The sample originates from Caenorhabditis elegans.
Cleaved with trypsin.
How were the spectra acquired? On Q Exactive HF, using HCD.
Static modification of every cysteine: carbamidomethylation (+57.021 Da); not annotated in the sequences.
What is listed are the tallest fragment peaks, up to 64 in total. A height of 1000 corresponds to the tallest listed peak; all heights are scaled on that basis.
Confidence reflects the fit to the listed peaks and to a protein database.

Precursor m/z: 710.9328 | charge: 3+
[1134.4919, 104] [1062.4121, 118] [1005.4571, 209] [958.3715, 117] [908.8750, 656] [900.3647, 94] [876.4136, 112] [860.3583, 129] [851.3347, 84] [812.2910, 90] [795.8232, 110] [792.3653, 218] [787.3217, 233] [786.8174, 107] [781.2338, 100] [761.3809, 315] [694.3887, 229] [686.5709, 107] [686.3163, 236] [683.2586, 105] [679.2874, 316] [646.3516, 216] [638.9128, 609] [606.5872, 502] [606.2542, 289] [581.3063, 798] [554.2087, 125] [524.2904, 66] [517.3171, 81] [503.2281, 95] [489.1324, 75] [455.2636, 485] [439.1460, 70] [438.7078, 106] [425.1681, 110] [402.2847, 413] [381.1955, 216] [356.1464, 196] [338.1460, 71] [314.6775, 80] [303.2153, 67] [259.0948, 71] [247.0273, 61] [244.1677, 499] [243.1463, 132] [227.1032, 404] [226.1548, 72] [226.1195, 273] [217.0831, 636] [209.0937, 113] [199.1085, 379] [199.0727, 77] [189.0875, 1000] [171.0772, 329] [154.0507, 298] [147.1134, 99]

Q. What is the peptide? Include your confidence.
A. SEPEES[+79.9663]EEEEDDEDVRK
Chance of being right: 0.99
Not ruled out: none in contention

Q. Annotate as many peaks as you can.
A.
mz,ion
189.0875,a2
908.8750,y15-H3PO4 2+
217.0831,b2
638.9128,y15 3+
402.2847,y3
761.3809,y6
381.1955,y6 2+
646.3516,y5
1005.4571,y8
356.1464,int. EPE
860.3583,y14-H3PO4 2+
554.2087,b5-H2O
876.4136,y7
795.8232,y13-H3PO4 2+
425.1681,b4-H2O
438.7078,y7 2+
1134.4919,y9
781.2338,int. PEES[+79.9663]EE
147.1134,y1
503.2281,y8 2+
517.3171,y4
314.6775,y5-H2O 2+
199.0727,b2-H2O
303.2153,y2